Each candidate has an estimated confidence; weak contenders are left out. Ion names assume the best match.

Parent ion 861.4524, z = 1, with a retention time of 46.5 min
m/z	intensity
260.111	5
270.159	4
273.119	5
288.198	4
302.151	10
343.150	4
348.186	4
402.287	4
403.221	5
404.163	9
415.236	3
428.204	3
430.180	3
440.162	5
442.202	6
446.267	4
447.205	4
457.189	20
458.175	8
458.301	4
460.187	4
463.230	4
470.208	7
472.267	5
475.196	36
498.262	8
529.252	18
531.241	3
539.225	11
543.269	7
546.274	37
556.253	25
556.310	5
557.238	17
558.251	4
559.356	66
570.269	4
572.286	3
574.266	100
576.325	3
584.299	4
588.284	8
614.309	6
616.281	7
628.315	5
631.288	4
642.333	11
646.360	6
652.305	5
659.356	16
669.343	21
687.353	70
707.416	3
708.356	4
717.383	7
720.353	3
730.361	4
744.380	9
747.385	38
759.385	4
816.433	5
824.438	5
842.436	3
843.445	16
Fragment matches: y3 at 288.198 | y5 at 458.301 | y7 at 646.360 | b3 at 273.119 | b4 at 404.163 | b5 at 475.196 | b6 at 574.266 | b7 at 687.353 | b8 at 744.380 | b5-H2O at 457.189 | b5-NH3 at 458.175 | b6-H2O at 556.253 | b6-NH3 at 557.238 | b7-H2O at 669.343 | a5 at 447.205 | a6 at 546.274 | a7 at 659.356 | parent-H2O at 843.445 | internal GMA at 260.111 | internal MAV at 302.151 | internal MAVI at 415.236 | b6-NH3 M+1 at 558.251
Top candidate: SQGMAVIGV (confidence 0.99)
PTMs: none | Formula: C36H64N10O12S | Calculated monoisotopic mass: 860.4426 Da | Mass error: +2.9 ppm | Bond coverage: 7 of 8 | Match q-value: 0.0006 | From protein: Major facilitator superfamily domain-containing protein 10 (MFSD10, Q14728) | Position in protein: 174-182 | Species: Homo sapiens

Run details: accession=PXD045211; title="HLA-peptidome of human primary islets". The sample was sourced from Homo sapiens. The sample: material: pancreatic islets; clinical group: non-diabetic donor; treatment: none (untreated); extract: HLA class I-bound peptides (W6/32 immunoprecipitation). The samples were not digested with a protease. Recorded on timsTOF SCP.